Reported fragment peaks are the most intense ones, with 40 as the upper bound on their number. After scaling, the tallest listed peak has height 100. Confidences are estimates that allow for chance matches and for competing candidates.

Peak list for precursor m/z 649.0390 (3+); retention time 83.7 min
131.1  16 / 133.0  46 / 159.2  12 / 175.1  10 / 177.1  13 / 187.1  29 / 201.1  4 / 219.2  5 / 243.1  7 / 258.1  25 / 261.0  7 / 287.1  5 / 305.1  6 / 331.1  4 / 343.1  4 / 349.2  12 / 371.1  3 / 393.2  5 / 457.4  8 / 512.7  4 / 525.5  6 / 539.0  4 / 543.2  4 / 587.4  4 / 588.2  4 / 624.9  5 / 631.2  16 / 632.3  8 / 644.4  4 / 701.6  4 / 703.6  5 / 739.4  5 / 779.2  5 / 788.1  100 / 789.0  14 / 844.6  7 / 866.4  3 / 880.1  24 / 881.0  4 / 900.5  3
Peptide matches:
1) SVAIPAVSSGIFRFPLQR - 0.90
Formula: C90H145N25O23 | Monoisotopic mass: 1944.0945 Da | Matched intensity: 47% | Bond coverage: 5 of 17 | Measured neutral mass: 1944.095 Da
Peak identities:
131.1  16 unknown / 133.0  46 unknown / 159.2  12 a2 / 175.1  10 y1 / 177.1  13 unknown / 187.1  29 b2 / 201.1  4 unknown / 219.2  5 unknown / 243.1  7 unknown / 258.1  25 b3 / 261.0  7 unknown / 287.1  5 unknown / 305.1  6 unknown / 331.1  4 unknown / 343.1  4 unknown / 349.2  12 unknown / 371.1  3 b4 / 393.2  5 unknown / 457.4  8 unknown / 512.7  4 unknown / 525.5  6 unknown / 539.0  4 unknown / 543.2  4 unknown / 587.4  4 unknown / 588.2  4 unknown / 624.9  5 unknown / 631.2  16 unknown / 632.3  8 unknown / 644.4  4 unknown / 701.6  4 unknown / 703.6  5 unknown / 739.4  5 y13++ / 779.2  5 unknown / 788.1  100 y14++ / 789.0  14 unknown / 844.6  7 y15++ / 866.4  3 unknown / 880.1  24 y16++ / 881.0  4 unknown / 900.5  3 unknown

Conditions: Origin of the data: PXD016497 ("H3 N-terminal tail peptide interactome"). The material is from Xenopus laevis. Conditions of this sample: material: egg extract; extract: biotinylated H3.3 N-terminal tail peptide pull-down, streptavidin beads. Proteins were proteolysed with trypsin. Instrument: Orbitrap Fusion; fragmentation: HCD. Low-resolution MS/MS; allow 0.5 m/z on fragment masses.